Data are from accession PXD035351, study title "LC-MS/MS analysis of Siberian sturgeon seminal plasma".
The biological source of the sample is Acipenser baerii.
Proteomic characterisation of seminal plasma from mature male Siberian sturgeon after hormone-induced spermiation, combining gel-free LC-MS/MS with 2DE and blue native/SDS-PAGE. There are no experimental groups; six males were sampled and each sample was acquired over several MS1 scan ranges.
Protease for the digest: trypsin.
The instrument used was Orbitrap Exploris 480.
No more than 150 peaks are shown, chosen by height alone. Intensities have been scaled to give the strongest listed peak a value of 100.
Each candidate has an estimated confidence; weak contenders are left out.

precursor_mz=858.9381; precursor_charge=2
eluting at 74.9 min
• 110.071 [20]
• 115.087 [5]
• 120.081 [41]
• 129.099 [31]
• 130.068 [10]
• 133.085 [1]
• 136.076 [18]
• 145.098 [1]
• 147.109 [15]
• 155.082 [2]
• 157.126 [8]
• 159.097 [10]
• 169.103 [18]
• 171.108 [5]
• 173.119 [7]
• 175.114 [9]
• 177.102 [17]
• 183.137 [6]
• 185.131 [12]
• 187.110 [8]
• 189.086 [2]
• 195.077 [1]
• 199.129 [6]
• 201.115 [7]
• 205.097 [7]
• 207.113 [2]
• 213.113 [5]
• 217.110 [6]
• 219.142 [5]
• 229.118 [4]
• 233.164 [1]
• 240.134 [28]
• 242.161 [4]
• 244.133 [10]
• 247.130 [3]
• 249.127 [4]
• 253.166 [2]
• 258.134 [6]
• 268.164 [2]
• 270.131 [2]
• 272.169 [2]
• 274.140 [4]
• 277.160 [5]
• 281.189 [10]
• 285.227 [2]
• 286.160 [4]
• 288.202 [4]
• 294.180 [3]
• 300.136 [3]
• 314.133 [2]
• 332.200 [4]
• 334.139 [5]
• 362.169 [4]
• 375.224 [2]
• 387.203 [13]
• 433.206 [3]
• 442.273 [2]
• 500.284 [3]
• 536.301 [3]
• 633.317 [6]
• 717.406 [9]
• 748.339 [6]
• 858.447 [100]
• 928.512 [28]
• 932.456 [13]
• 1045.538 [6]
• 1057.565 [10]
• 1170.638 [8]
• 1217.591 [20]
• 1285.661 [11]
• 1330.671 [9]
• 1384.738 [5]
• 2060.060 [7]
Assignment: [Delta:H(2)C(2)]-AAAFLGDIALDEEDLK, fair, 80%
Observed mass: 1715.862 Da
Annotated peaks:
* 375.22 = y3
* 633.32 = y5
* 748.34 = y6
* 932.46 = y8
* 1045.54 = y9
* 1217.59 = y11
* 1330.67 = y12
* 240.13 = b3
* 387.20 = b4
* 500.28 = b5
* 433.21 = int FLGD
* 120.08 = F immonium